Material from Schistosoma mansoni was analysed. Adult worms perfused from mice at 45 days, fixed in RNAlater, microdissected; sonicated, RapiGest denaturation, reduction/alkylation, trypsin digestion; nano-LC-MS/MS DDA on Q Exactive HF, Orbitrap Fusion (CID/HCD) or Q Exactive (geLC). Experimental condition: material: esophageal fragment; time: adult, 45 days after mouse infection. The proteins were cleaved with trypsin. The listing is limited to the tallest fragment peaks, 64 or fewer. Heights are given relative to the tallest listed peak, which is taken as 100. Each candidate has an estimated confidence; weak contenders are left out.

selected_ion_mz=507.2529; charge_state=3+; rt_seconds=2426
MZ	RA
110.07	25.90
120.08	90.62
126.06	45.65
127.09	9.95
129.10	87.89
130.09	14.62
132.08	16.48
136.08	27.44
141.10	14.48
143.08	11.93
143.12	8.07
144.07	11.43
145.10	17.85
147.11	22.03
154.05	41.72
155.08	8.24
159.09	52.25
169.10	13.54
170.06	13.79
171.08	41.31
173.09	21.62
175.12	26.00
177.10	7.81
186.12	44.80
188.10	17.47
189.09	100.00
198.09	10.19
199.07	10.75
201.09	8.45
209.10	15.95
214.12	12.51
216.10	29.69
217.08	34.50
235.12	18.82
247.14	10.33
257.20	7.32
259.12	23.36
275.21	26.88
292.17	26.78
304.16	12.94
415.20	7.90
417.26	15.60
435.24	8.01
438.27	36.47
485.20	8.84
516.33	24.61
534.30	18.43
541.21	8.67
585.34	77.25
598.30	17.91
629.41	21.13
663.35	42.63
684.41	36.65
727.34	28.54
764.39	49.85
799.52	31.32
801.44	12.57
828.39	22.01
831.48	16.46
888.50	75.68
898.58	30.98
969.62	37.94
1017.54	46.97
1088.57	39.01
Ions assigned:
147.11,y1+
275.21,y2+
438.27,y3+
585.34,y4+
684.41,y5+
831.48,y6+
888.50,y7+
1017.54,y8+
1088.57,y9+
217.08,b2+
129.10,y1-H2O+
130.09,y1-NH3+
257.20,y2-H2O+
199.07,b2-H2O+
485.20,b5-H2O+
189.09,a2+
304.16,internal-GFV
120.08,imm. F
136.08,imm. Y
First choice: SENTAEGFVFYKK [almost certain]
Mods: none
Precursor mass error: +0.9 ppm
Share of listed intensity explained: 44%
Bonds covered: 10 of 12
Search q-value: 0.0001
From protein: 14-3-3 protein, putative (G4LWW0)
Organism: Schistosoma mansoni
Observed mass: 1518.737 Da
Stretches of unproven order: S1-E2, N3-T4
Apparently also in the isolation window: WTEYLM(ox)R (2+, m/z 507.74): y1+ 175.12, y3+ 435.24, y4+ 598.30, y5+ 727.34, y6+ 828.39